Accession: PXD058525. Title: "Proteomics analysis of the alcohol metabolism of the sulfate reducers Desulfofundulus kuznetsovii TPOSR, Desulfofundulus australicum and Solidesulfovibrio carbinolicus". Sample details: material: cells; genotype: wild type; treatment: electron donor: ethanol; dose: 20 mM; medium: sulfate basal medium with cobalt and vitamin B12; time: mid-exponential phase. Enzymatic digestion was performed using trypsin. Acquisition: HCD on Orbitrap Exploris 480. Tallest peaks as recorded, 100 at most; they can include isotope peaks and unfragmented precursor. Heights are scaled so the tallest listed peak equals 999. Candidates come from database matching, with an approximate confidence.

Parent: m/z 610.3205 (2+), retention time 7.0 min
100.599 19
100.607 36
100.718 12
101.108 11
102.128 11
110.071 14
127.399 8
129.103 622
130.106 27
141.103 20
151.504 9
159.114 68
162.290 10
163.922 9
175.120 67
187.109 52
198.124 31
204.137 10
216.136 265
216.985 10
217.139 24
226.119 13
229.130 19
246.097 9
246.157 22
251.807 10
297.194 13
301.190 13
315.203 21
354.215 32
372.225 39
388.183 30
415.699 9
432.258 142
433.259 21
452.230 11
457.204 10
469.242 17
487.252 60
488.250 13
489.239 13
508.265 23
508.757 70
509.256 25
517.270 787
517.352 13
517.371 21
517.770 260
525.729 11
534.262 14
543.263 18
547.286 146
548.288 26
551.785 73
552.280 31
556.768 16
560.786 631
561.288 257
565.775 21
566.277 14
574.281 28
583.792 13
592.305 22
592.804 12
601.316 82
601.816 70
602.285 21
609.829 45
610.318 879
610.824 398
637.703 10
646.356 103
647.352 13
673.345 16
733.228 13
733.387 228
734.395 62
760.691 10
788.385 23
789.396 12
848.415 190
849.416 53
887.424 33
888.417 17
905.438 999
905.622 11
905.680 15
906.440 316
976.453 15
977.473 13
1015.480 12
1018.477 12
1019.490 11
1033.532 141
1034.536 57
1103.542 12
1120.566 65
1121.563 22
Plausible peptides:
#1 VSKGDSVDSVAR | very strong
PTMs: none; Chemical formula: C49H86N16O20; Monoisotopic mass: 1218.6204 Da; Error: +4.9 ppm; Matched intensity: 84%; Cleavages seen: 10 of 11; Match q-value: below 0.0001; Source protein: Lytic transglycosylase (C3Y92_03135, A0A4P6HH34); Protein positions: 416-427; Observed mass: 1218.626 Da; Order not fixed by the main ion series: S9-V10
Assignments:
immonium K 101.108
a2 159.114
y1 175.120
b2 187.109
internal-SK-H2O 198.124
internal-SK 216.136
internal-SK isotope 217.139
y2-NH3 229.130
y2 246.157
b3-H2O 297.194
b3 315.203
b4-H2O 354.215
b4 372.225
internal-SKGD 388.183
y4 432.258
y4 isotope 433.259
b5-H2O 469.242
b5 487.252
b5 isotope 488.250
y10-H2O++ 508.265
y10-NH3++ 508.757
y10-NH3++ isotope 509.256
y10++ 517.270
y10++ isotope 517.770
y5 547.286
y5 isotope 548.288
y11-H2O++ 551.785
y11++ 560.786
y11++ isotope 561.288
b6 574.281
prec-H2O++ 601.316
prec-H2O++ isotope 601.816
prec++ 610.318
prec++ isotope 610.824
y6 646.356
y7 733.387
y7 isotope 734.395
b8 788.385
y8 848.415
y8 isotope 849.416
y9-H2O 887.424
y9 905.438
y9 isotope 906.440
y10 1033.532
y10 isotope 1034.536
y11-NH3 1103.542
y11 1120.566
y11 isotope 1121.563